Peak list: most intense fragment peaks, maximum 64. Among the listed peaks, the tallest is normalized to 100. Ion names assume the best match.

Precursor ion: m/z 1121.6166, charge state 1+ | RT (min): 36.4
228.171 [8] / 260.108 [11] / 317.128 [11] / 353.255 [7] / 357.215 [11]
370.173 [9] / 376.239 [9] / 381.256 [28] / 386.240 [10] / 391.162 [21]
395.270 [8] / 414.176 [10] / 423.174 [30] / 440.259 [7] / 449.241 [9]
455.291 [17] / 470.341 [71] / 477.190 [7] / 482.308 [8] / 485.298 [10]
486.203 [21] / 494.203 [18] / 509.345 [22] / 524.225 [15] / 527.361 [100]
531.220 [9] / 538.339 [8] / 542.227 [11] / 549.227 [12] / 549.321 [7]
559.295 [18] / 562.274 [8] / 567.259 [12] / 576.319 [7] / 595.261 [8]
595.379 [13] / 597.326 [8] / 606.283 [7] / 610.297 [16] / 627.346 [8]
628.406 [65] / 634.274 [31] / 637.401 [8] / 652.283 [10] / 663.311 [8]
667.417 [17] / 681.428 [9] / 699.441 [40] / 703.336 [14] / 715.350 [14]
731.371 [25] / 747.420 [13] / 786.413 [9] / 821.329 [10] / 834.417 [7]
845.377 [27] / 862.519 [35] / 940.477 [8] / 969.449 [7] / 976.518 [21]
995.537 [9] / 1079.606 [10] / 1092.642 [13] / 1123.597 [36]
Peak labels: {"470.341": "y_4+", "527.361": "y_5+", "628.406": "y_6+", "699.441": "y_7+", "862.519": "y_8+", "260.108": "b_2+", "423.174": "b_3+", "494.203": "b_4+", "595.261": "b_5+", "652.283": "b_6+", "681.428": "y_7-H2O+", "634.274": "b_6-H2O+", "845.377": "b_8-NH3+", "567.259": "a_5+", "381.256": "internal-GPLL"}
ID: MQYATGPLLK
Probability correct: 99%
Molecular formula: C51H84N12O14S
Calculated mass: 1120.5951 Da
Error: +12.7 ppm
Backbone bonds with an ion: 5 of 9
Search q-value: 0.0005
From protein: Thioredoxin reductase-like selenoprotein T (SELENOT, P62341)
Species: Homo sapiens
Precursor neutral mass: 1120.609 Da
Order not fixed by the main ion series: M1-Q2, P7-K10

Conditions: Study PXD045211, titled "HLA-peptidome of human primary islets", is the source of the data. Source organism: Homo sapiens. Sample preparation did not include digestion with a protease. Acquisition was done on timsTOF SCP.